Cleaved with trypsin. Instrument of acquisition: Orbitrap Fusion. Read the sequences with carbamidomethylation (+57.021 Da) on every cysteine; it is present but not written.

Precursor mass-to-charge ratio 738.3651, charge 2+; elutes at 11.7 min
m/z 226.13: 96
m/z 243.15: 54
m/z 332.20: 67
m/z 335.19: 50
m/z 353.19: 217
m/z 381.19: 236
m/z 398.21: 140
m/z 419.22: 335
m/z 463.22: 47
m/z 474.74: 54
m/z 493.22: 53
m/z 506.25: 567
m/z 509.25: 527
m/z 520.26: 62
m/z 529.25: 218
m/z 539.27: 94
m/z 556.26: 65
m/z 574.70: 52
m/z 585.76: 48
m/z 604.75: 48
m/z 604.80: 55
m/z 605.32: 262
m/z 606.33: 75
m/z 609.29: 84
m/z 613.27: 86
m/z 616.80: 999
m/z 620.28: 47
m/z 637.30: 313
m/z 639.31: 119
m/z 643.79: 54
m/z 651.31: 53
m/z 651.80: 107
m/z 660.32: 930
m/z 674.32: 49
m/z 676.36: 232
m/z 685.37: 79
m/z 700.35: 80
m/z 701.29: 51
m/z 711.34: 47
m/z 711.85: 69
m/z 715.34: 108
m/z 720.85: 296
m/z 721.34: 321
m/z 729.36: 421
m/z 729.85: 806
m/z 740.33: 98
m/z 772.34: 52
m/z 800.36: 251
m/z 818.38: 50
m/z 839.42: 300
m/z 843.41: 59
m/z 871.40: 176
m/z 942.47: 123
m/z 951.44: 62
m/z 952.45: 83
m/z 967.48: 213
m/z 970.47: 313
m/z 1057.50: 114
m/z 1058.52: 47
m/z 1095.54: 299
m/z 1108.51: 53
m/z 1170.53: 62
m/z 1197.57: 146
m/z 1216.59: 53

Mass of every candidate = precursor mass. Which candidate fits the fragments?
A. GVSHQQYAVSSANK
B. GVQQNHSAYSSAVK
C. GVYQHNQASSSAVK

Pick A, GVSHQQYAVSSANK.

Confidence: 0.99
Ions assigned:
243.15  y2-H2O
353.19  a4
381.19  b4
419.22  y4
506.25  y5
509.25  b5
520.26  b10-H2O++
529.25  b10++
539.27  y10-H2O++
605.32  y6
616.80  y11++
620.28  b6-NH3
637.30  b6
651.31  y12-H2O++
651.80  y12-NH3++
660.32  y12++
676.36  y7
729.36  p-H2O++
729.85  p-NH3++
800.36  b7
839.42  y8
843.41  a8
871.40  b8
942.47  a9
952.45  b9-H2O
967.48  y9
970.47  b9
1057.50  b10
1095.54  y10
1197.57  b12-H2O